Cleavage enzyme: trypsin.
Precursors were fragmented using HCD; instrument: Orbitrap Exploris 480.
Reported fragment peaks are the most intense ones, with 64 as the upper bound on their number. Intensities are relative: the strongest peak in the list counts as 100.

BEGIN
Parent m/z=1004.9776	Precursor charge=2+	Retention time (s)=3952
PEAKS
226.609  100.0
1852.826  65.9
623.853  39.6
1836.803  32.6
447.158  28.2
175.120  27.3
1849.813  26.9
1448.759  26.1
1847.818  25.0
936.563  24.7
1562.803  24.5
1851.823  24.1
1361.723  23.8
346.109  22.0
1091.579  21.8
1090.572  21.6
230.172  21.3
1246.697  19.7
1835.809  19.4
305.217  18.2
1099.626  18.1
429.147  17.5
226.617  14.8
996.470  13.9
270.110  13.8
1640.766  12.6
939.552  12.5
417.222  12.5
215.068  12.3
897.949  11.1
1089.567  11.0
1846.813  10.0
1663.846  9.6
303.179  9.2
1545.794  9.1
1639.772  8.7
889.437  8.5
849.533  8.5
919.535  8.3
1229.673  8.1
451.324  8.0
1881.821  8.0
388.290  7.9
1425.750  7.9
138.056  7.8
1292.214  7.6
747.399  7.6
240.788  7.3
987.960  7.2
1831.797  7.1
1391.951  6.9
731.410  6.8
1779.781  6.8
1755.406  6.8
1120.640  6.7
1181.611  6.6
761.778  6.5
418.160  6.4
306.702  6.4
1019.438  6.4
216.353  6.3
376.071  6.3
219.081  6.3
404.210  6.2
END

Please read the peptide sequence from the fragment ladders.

With a charge of 2+, the precursor at m/z 1004.9776 amounts to 2007.941 Da as a neutral molecule.

The y series is read from the C-terminus and starts from water plus a proton (19.018):
y1 175.120: +156.102 = R
y2 303.179: +128.059 = Q
y3 417.222: +114.043 = N
y4 849.533: +432.311 = K(+304.21)
y5 936.563: +87.030 = S
y6 1099.626: +163.063 = Y
y7 1246.697: +147.071 = F
y8 1361.723: +115.026 = D
y9 1448.759: +87.036 = S
y10 1562.803: +114.044 = N
y11 1663.846: +101.043 = T
Remaining mass between the last y ion and MH+: 345.10 = a gap of unknown composition

The b series goes from the N-terminus, and its starting value is a proton (1.007):
b ion 215.068: +214.061 = a gap of unknown composition
b ion 346.109: +131.041 = M
b ion 447.158: +101.049 = T

Result: [214.061]MTNSDFYSK(+304.21)NQR, incomplete where a mass is shown.

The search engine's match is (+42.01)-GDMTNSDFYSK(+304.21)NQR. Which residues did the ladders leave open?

The gap of 214.061 is (+42.01)-GD, calculated 214.059.
Its calculated mass is 2007.928 Da, and the precursor gives 2007.941.

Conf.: 0.99
Peak identities:
m/z 175.12: y1+
m/z 215.07: b2+
m/z 303.18: y2+
m/z 305.22: cleaved tag
m/z 346.11: b3+
m/z 417.22: y3+
m/z 418.16: int(TNSD)
m/z 429.15: b4-H2O+
m/z 447.16: b4+
m/z 623.85: y7++
m/z 849.53: y4+
m/z 889.44: y12-NH3++
m/z 897.95: y12++
m/z 919.54: y5-NH3+
m/z 936.56: y5+
m/z 996.47: prec-NH3++
m/z 1099.63: y6+
m/z 1229.67: y7-NH3+
m/z 1246.70: y7+
m/z 1361.72: y8+
m/z 1448.76: y9+
m/z 1562.80: y10+
m/z 1663.85: y11+